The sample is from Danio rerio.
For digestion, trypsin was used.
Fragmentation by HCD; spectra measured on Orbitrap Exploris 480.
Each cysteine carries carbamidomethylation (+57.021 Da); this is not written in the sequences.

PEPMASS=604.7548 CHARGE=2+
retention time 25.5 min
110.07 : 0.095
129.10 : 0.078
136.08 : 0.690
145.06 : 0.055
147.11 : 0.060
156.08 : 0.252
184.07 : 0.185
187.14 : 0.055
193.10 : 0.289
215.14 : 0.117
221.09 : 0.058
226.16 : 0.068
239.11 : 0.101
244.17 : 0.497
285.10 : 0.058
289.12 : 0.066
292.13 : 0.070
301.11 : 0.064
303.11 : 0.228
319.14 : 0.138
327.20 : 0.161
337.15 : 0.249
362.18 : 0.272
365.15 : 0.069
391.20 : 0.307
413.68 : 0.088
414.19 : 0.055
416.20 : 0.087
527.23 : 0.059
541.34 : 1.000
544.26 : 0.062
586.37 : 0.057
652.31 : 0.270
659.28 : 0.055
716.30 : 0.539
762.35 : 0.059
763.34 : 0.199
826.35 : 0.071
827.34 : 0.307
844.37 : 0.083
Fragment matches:
y1 +H 156.08
y2 +M[+15.9949] 303.11
y3 +I 416.20
y4 +Q 544.26
y5 +D 659.28
y6 +G 716.30
y7 +Q 844.37
b2 +GS 145.06
b4 +GY 365.15
y2-CH4SO 239.11
y2-H2O 285.10
y4-NH3 527.23
y6-CH4SO 652.31
y7-H2O 826.35
y7-NH3 827.34
y7-H2O++ 413.68
b3-H2O 184.07
a4 337.15
internal-GY-CO 193.10
internal-GY 221.09
internal-YQ 292.13
internal-QGD 301.11
immonium H 110.07
immonium Y 136.08
Putative IDs:
#1 GSGYQGDQIM[+15.9949]H, probability 99%
Elemental formula: C49H73N15O19S
Theoretical neutral mass: 1207.4928 Da
Mass error: +1.9 ppm
Cleavages seen: 8 of 10
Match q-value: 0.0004
Source protein: Acta1 protein (dpp4, B5DDZ4)
Specificity: one end was not made by the enzyme
Order not fixed by the main ion series: G1-S2, G3-Y4